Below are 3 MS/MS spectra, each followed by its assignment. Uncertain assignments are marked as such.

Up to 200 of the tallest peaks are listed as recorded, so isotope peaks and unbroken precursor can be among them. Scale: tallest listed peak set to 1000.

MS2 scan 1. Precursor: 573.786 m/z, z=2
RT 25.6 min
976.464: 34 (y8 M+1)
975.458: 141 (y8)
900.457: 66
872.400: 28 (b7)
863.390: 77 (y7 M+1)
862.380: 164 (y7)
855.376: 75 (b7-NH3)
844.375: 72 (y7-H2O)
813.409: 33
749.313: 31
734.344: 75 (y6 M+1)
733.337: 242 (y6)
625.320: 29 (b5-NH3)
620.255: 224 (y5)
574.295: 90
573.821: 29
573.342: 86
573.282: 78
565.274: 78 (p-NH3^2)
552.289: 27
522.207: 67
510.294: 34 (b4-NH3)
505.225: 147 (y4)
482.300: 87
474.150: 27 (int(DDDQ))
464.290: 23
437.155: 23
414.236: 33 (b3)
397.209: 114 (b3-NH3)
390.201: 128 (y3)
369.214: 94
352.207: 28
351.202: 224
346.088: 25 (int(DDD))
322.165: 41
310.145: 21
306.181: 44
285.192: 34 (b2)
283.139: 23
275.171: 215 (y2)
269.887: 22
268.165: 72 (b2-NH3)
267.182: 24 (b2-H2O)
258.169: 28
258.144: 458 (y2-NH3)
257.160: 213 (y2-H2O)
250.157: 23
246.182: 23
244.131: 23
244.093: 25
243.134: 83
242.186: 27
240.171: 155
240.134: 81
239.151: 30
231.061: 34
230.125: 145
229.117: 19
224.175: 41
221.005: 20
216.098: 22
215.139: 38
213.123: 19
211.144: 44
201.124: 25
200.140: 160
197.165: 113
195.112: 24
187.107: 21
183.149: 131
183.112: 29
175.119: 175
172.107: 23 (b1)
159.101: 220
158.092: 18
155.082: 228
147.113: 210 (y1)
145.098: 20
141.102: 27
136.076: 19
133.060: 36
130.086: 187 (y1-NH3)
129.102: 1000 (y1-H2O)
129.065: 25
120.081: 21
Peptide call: [+43.0058]-KLEIDDDQK (confidence 0.90)
Share of listed intensity explained: 56%; Residues whose order the peaks leave open: none

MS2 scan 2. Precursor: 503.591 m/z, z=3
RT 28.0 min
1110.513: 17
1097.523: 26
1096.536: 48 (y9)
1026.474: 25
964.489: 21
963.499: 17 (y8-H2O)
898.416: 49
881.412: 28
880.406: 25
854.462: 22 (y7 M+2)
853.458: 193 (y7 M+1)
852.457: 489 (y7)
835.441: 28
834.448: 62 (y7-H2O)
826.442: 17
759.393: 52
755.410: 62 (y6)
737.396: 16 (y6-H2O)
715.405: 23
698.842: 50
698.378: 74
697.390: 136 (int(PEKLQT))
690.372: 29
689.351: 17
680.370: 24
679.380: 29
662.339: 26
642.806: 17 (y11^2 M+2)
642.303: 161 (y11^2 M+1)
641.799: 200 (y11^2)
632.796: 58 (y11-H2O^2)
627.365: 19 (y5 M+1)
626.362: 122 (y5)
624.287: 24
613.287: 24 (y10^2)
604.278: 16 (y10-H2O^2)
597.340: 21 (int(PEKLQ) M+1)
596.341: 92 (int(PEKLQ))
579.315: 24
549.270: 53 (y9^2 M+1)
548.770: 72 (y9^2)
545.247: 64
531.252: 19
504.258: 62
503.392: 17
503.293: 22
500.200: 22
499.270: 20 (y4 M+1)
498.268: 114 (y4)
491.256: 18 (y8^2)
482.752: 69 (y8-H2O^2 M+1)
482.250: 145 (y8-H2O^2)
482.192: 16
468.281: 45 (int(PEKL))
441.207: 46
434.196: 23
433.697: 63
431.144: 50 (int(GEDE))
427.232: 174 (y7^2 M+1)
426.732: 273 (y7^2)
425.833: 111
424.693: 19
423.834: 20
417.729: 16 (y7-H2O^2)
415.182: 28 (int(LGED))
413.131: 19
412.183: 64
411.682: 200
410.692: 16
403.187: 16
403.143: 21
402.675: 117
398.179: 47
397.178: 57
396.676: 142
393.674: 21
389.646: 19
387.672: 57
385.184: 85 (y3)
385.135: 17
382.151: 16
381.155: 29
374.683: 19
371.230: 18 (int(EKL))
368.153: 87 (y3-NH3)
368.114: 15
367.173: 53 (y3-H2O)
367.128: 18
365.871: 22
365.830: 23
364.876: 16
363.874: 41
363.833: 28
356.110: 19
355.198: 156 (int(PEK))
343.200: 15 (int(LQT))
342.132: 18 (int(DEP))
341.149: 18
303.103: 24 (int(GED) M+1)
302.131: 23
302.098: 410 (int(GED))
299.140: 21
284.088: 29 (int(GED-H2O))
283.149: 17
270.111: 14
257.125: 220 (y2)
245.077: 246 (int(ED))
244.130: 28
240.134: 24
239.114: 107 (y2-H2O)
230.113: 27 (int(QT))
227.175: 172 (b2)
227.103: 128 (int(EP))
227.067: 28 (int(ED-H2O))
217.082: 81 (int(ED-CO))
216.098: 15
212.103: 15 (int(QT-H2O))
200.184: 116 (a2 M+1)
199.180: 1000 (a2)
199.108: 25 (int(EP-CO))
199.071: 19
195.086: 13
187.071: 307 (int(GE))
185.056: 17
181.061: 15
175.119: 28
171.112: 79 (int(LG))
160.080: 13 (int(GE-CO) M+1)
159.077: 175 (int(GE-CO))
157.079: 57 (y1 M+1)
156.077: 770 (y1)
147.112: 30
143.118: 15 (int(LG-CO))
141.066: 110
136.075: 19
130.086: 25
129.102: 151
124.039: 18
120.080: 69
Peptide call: LLGEDEPEKLQTH (confidence 0.99)
Share of listed intensity explained: 72%; Specificity: one end was not made by the enzyme; Residues whose order the peaks leave open: none

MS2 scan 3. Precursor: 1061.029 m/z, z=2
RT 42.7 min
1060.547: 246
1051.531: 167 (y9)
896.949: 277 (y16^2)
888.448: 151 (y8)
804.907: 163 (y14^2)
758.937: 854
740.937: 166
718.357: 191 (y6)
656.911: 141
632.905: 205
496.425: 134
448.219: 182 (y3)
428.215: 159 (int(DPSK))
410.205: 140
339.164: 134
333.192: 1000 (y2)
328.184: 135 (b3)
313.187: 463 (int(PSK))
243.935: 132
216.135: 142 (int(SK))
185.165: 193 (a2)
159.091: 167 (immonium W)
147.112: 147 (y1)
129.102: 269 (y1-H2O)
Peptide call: IVDPSKDLNSYGLGNVDWK picked at isotope +1 (confidence 0.65); IVDPSKDLN[+0.9840]SYGLGNVDWK (confidence 0.20)

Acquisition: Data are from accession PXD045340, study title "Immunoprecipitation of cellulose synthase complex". The sample comes from Arabidopsis thaliana. 10-day-old seedlings homogenised in Co-IP buffer; 5 mg protein incubated with GFP-Trap A beads, washed, on-bead trypsin digestion with DTT reduction and iodoacetamide alkylation; LC-MS/MS on Q Exactive; Proteome Discoverer 2.4 search. The sample: material: seedlings; genotype: expressing LTi6b-GFP; treatment: control bait LTi6b-GFP; time: 10 days old; extract: GFP-Trap immunoprecipitation, on-bead trypsin digest. The digestion used trypsin. Fragment spectra were generated by HCD and measured on Q Exactive.